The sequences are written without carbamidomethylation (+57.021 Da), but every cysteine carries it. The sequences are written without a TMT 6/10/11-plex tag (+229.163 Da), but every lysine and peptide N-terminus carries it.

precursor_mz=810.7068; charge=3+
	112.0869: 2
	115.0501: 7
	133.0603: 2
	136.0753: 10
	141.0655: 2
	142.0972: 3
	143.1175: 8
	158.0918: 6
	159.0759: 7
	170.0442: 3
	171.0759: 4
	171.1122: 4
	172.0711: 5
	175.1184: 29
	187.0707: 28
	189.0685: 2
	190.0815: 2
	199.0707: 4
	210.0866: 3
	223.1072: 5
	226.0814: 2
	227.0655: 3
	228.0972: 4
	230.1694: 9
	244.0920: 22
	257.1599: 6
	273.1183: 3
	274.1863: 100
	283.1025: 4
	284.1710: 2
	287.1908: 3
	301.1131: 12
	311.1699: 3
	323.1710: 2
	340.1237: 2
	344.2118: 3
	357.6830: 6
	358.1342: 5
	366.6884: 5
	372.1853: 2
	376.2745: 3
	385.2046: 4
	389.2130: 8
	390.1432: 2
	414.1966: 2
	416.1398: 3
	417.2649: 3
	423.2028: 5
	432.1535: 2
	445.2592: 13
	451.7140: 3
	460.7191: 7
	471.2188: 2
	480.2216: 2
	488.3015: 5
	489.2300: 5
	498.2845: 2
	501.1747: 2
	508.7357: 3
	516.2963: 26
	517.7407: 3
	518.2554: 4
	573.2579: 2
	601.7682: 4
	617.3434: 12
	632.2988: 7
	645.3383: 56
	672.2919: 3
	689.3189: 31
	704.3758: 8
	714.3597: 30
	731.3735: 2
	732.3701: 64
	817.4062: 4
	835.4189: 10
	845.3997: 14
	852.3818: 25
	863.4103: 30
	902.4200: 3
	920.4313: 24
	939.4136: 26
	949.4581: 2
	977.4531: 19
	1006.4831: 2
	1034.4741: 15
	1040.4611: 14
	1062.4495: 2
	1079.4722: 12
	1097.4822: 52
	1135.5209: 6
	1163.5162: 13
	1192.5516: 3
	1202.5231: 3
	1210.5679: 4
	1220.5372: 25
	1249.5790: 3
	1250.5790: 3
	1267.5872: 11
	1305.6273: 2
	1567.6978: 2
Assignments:
* 112.0869 = R-NH3 immonium
* 115.0501 = int. GG
* 136.0753 = Y immonium
* 141.0655 = int. GT-H2O
* 143.1175 = int. GL-CO
* 158.0918 = y1-NH3
* 159.0759 = int. GT
* 171.1122 = int. GL
* 172.0711 = int. GN
* 175.1184 = y1
* 187.0707 = int. GE
* 189.0685 = int. MG
* 226.0814 = int. NE-H2O
* 230.1694 = cleaved tag
* 244.0920 = int. NE
* 257.1599 = y2-NH3
* 274.1863 = y2
* 283.1025 = int. GNE-H2O
* 287.1908 = b1
* 301.1131 = int. GNE
* 344.2118 = b2
* 372.1853 = y3-NH3
* 389.2130 = y3
* 416.1398 = int. GNED
* 417.2649 = a3
* 445.2592 = b3
* 488.3015 = a4
* 498.2845 = b4-H2O
* 516.2963 = b4
* 518.2554 = y4
* 617.3434 = a5
* 632.2988 = y5
* 645.3383 = b5
* 672.2919 = y6-NH3
* 689.3189 = y6
* 704.3758 = a6
* 714.3597 = b6-H2O
* 732.3701 = b6
* 835.4189 = a7
* 845.3997 = b7-H2O
* 852.3818 = y7
* 863.4103 = b7
* 902.4200 = b8-H2O
* 920.4313 = b8
* 939.4136 = y8
* 949.4581 = a9
* 977.4531 = b9
* 1006.4831 = a10
* 1034.4741 = b10
* 1040.4611 = y9
* 1079.4722 = y10-H2O
* 1097.4822 = y10
* 1135.5209 = a11
* 1163.5162 = b11
* 1192.5516 = y11-H2O
* 1202.5231 = b12-H2O
* 1210.5679 = y11
* 1220.5372 = b12
* 1249.5790 = y12-H2O
* 1250.5790 = y12-H2O isotope
* 1267.5872 = y12
* 1567.6978 = y16
Best match: GGTAESMGGGEGLGTSYGNEDVR
Posterior probability: 99%
Theoretical neutral mass: 2429.0968 Da | Explained intensity: 88% | Bonds covered: 22 of 22 | Source protein: CCDC113/CCDC96 coiled-coil domain-containing protein (CHLRE_03g160050v5, A0A2K3DWC0) | Organism: Chlamydomonas reinhardtii | Observed mass: 2429.099 Da | Order not shown by the fragments: none

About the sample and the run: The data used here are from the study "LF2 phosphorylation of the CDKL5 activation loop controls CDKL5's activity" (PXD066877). The sample material stems from Chlamydomonas reinhardtii. Experimental condition: method: TMT 6-plex, Q Exactive Plus. The protease here was trypsin. Ions fragmented via HCD.